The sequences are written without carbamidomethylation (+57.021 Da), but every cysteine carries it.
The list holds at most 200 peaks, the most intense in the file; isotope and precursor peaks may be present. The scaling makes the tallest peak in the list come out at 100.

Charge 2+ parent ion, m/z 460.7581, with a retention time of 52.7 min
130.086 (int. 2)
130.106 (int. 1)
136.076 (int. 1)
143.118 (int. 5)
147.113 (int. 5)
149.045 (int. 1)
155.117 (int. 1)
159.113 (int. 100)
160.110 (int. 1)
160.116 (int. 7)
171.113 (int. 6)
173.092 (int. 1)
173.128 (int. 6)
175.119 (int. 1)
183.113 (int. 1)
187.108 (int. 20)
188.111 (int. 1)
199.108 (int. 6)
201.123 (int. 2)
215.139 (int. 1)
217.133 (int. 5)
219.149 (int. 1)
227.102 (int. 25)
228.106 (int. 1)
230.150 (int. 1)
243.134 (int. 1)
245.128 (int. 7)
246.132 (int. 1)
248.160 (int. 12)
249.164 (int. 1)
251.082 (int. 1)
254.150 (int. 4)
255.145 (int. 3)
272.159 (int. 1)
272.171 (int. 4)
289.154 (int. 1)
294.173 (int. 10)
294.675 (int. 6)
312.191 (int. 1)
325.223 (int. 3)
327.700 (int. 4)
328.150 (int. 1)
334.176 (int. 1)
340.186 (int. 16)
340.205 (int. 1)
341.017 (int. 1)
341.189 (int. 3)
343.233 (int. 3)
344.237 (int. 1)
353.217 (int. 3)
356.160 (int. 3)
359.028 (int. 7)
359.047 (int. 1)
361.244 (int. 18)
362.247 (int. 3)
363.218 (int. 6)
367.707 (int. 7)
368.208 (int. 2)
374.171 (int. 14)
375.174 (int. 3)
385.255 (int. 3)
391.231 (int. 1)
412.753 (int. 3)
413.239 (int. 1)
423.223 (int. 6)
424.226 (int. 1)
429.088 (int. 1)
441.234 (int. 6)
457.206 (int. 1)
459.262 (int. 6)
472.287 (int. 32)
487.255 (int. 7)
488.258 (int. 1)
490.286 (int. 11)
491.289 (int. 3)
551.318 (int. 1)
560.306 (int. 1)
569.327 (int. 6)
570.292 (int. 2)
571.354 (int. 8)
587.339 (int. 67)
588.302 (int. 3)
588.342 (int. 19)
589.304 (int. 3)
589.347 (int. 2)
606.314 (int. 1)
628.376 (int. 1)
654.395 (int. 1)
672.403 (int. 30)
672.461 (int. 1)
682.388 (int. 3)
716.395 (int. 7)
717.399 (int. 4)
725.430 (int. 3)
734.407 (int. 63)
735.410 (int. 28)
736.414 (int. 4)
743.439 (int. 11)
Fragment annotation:
y1 147.113
y2 248.160
y3 361.244
y4 490.286
y5 587.339
y5^2 294.173
y6 734.407
y6^2 367.707
b2 187.108
b3 334.176
y1-NH3 130.086
y2-H2O 230.150
y3-H2O 343.233
y5-H2O 569.327
y6-H2O 716.395
a2 159.113
PE-CO internal 199.108
LT internal 215.139
FP-CO internal 217.133
PE internal 227.102
EL internal 243.134
FP internal 245.128
PEL internal 340.186
FPE-H2O internal 356.160
FPE internal 374.171
PELT internal 441.234
FPEL internal 487.255
a2 isotope 160.116
b2 isotope 188.111
PE internal isotope 228.106
FP internal isotope 246.132
y2 isotope 249.164
y5^2 isotope 294.675
PEL internal isotope 341.189
y3-H2O isotope 344.237
y3 isotope 362.247
y6^2 isotope 368.208
FPE internal isotope 375.174
FPEL internal isotope 488.258
y4 isotope 491.289
y5 isotope 588.342
y5 2nd isotope 589.347
y6-H2O isotope 717.399
y6 isotope 735.410
y6 2nd isotope 736.414
Best candidate: SVFPELTK
Est. probability: 99%
Modifications: none
Chemical formula: C43H69N9O13
Theoretical neutral mass: 919.5015 Da
Explained intensity: 73%
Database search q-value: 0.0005
Taxon: Mus musculus

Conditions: Organism: Mus musculus. Laser microdissection of type I and II soleus fiber sarcoplasm; formic acid lysis, reduction/alkylation, tryptic digestion; ~200 ng peptides on UltiMate 3000 nano LC coupled to Q Exactive, label-free DDA; Mascot search, spectral counting. The digestion used trypsin. Instrument used: Q Exactive.